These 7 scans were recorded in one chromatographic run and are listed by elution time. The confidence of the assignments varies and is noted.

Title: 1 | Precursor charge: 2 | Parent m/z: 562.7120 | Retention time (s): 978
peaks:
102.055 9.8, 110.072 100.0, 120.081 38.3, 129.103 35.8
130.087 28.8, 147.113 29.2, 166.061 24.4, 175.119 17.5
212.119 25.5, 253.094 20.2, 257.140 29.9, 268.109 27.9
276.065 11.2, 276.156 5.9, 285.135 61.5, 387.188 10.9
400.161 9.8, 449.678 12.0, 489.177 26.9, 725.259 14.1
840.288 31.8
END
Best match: FHDC(+57.02)C(+57.02)Q(+0.98)EK [firm]
Ions assigned:
immonium H 110.072
b2 285.135
immonium F 120.081
y1-18 129.103
y6 840.288
a2 257.140
y1 147.113
y1-17 130.087
y7^2 489.177
HD internal 253.094
y5 725.259
DC(+57.02) internal 276.065
y3-18 387.188
b3 400.161
immonium E 102.055
y2 276.156

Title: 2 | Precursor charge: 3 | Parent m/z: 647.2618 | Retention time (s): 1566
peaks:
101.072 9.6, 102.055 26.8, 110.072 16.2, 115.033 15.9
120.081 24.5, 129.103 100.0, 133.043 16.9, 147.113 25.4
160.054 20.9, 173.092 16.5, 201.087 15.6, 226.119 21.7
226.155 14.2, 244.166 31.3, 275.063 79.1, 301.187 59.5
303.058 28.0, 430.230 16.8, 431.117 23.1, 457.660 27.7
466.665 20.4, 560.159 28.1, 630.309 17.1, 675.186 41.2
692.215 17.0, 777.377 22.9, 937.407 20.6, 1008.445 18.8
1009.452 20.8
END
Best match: C(+57.02)C(+57.02)GAED(-18.01)KEAC(+57.02)FAEEGPK [tentative]; or C(+57.02)C(+57.02)GAE(-18.01)DKEAC(+57.02)FAEEGPK [speculative]; or C(+57.02)C(+57.02)GAEDKE(-18.01)AC(+57.02)FAEEGPK [speculative]
The doubt is over which residue is modified.
Ions assigned (top candidate):
y1-18 129.103
y3 301.187
b6 675.186
y2 244.166
b5-18 560.159
b2-18 303.058
b8-18^2 457.660
immonium E 102.055
y1 147.113
immonium F 120.081
b4-18 431.117
y7 777.377
D(-18.01)K internal 226.119
y9 M+1 1009.452
y8 937.407
b8^2 466.665
y9 1008.445
y6 630.309
a1 133.043
y4 430.230
AE-28 internal 173.092
AE internal 201.087
y2-18 226.155

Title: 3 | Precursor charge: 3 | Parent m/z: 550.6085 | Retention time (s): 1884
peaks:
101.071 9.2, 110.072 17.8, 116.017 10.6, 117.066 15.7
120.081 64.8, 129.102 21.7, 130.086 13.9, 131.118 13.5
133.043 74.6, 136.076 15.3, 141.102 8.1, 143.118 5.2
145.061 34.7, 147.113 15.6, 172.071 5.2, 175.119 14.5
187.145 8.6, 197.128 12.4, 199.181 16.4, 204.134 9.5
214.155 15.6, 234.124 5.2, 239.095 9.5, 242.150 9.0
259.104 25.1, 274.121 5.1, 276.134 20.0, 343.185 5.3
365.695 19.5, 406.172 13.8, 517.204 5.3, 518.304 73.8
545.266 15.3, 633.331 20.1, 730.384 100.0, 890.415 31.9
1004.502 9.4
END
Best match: SGNFQLLC(+57.02)PDGTRK(+57.02) [speculative]; or SGNFQLLC(+57.02)PD(+57.02)GTRK [speculative]
The doubt is over which residue is modified.
Ions assigned (top candidate):
y6 730.384
immonium C(cam) 133.043
y4 518.304
immonium F 120.081
b2 145.061
y7 890.415
b3 259.104
y5 633.331
FQ internal 276.134
y6^2 365.695
a2 117.066
QL-28 internal 214.155
b4 406.172
y1 204.134
immonium Q 101.071
QL internal 242.150
b5-17 517.204
GN internal 172.071
LC(+57.02) internal 274.121

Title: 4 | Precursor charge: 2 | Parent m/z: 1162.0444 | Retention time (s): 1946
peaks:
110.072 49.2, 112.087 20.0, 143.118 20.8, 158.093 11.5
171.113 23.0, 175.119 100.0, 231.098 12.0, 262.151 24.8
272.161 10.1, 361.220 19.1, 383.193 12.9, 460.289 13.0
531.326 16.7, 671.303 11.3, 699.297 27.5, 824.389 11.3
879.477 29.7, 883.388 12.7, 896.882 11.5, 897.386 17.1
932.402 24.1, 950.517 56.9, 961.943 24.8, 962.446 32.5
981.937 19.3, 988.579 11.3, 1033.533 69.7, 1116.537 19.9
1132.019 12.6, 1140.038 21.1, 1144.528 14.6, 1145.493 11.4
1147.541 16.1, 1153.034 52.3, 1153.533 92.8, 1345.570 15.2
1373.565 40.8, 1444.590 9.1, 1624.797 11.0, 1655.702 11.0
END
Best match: AVTEFESC(+57.02)NLAEAPNHAVVSR with a sodium ion in place of a proton (+21.982 Da) (unlocalised) [good]
Ions assigned:
y1 175.119
parent-17^2 1153.533
y9 950.517
parent-18^2 1153.034
immonium H 110.072
b12 1373.565
y8 879.477
b6 699.297
y2 262.151
b17^2 932.402
b2 171.113
a2 143.118
immonium R-17 112.087
b18^2 981.937
y3 361.220
b16^2 M+1 897.386
y5 531.326
a12 1345.570
y4 460.289
y1-17 158.093
b16^2 896.882
a6 671.303
y15 1624.797
b15 1655.702
b3 272.161

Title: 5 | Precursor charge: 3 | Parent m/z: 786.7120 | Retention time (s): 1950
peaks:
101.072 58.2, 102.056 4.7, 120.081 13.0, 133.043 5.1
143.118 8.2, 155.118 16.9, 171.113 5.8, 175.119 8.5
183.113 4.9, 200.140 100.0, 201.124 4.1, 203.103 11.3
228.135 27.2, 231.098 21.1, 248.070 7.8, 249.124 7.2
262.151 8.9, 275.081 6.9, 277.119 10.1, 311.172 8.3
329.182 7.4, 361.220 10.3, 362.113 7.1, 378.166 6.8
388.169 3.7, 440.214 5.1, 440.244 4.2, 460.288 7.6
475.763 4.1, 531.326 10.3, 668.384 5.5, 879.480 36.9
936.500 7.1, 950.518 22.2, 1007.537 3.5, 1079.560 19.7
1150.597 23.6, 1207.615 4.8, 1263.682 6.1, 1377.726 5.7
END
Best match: (+57.02)-AVTEFESC(+57.02)NLAEAPNHAVVSR [fair]
Ions assigned:
a2 200.140
a1 101.072
y8 879.480
b2 228.135
y11 1150.597
y9 950.518
TE internal 231.098
y10 1079.560
immonium F 120.081
TE-28 internal 203.103
y3 361.220
y5 531.326
EF internal 277.119
y2 262.151
y1 175.119
b3-18 311.172
AV-28 internal 143.118
SC(+57.02) internal 248.070
y4 460.288
b3 329.182
EF-28 internal 249.124
SC(+57.02)N internal 362.113
C(+57.02)N internal 275.081
TEF internal 378.166
y12 1263.682
AV internal 171.113
y13 1377.726
y6 668.384
b4-18 440.214
immonium C(cam) 133.043
VT-18 internal 183.113
immonium E 102.056
y8^2 440.244
VT internal 201.124
y9^2 475.763

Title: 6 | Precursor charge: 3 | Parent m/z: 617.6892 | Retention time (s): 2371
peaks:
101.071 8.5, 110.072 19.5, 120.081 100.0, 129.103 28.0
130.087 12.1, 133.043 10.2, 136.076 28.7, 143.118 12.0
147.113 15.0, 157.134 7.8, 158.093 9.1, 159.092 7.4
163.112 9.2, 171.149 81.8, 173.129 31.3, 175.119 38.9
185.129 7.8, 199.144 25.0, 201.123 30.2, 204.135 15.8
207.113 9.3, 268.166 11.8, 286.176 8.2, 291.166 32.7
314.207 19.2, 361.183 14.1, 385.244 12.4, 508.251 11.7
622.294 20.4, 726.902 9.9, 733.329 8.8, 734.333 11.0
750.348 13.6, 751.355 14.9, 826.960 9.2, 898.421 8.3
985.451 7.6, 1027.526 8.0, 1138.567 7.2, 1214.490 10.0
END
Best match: VVSILAIQH(+57.02)KDWLSGK [speculative]; or VVSILAIQHK(+57.02)DWLSGK [speculative]
The doubt is over which residue is modified.
Ions assigned (top candidate):
a2 171.149
y3 291.166
y1-18 129.103
b2 199.144
immonium H 110.072
SIL internal 314.207
y2 204.135
y1 147.113
SILA internal 385.244
y1-17 130.087
b3-18 268.166
y12^2 726.902
y14^2 826.960
immonium Q 101.071
b3 286.176
y8 1027.526
immonium W 159.092
y9-17 1138.567

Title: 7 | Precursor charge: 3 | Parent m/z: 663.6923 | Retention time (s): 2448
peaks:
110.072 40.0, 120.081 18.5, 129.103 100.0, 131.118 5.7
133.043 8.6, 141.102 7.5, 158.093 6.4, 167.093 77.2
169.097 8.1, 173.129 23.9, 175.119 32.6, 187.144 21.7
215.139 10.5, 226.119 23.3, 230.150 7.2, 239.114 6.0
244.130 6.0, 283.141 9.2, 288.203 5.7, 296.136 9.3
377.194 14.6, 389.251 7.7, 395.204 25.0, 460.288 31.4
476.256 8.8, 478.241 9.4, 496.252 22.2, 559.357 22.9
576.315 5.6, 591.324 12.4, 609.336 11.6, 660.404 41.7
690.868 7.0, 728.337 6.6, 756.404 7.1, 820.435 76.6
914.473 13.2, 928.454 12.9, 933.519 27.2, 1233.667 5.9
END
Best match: (+57.02)-SLHTLFGDKLC(+57.02)TVATLR [tentative]; or SLH(+57.02)TLFGDKLC(+57.02)TVATLR [speculative]
The doubt is over which residue is modified.
Ions assigned (top candidate):
y7 820.435
y6 660.404
immonium H 110.072
y1 175.119
y4 460.288
y8 933.519
b3 395.204
y5 559.357
b4 496.252
TL-28 internal 187.144
immonium F 120.081
b3-18 377.194
b8 928.454
b5-18 591.324
b5 609.336
TL internal 215.139
b4-18 478.241
immonium C(cam) 133.043
y3 389.251
a2 230.150
b6 756.404
y12^2 690.868
y1-17 158.093
HT internal 239.114
DK internal 244.130
y11 1233.667
y2 288.203
b10-18^2 576.315

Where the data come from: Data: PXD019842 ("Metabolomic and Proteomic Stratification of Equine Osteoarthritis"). The sample originates from Equus caballus. Sample conditions: material: synovial fluid; extract: native (no depletion). Enzyme used for proteolysis: trypsin. Acquired on Q Exactive.